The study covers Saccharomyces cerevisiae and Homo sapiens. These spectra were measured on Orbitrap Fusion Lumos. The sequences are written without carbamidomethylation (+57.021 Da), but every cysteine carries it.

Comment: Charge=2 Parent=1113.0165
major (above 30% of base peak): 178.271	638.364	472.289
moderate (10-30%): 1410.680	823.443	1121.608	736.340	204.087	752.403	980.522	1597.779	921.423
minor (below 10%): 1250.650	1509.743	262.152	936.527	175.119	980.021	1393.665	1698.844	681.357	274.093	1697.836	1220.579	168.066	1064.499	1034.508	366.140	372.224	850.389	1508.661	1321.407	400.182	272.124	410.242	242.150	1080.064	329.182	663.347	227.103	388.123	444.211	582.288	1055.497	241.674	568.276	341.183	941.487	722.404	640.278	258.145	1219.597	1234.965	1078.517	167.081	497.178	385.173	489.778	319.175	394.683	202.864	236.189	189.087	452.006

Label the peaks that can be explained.
- 175.119: y1
- 262.152: y2
- 472.289: y4
- 736.340: y6
- 850.389: y7
- 921.423: y8
- 1034.508: y9
- 1219.597: y11
- 1508.661: y13
- 242.150: b3
- 329.182: b4
- 638.364: y6-H3PO4
- 752.403: y7-H3PO4
- 823.443: y8-H3PO4
- 936.527: y9-H3PO4
- 1121.608: y11-H3PO4
- 1250.650: y12-H3PO4
- 1410.680: y13-H3PO4
- 1509.743: y14-H3PO4
- 1697.836: y16-H3PO4
- 189.087: internal ST
- 258.145: internal GIS
- 1698.844: y16-H3PO4 13C

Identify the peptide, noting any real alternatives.
- AGISTTSVCEGQIANPS[Phospho]PISR (confident)

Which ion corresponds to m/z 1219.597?
What appears at m/z 1219.597 is y11, namely the last 11 residues (GQIANPSPISR), charge 1+.

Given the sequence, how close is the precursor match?
Computed m/z 1113.0170, giving -0.5 ppm error.

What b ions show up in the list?
b3 and b4.

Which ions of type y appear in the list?
y1, y2, y4, y6, y7, y8, y9, y11 and y13.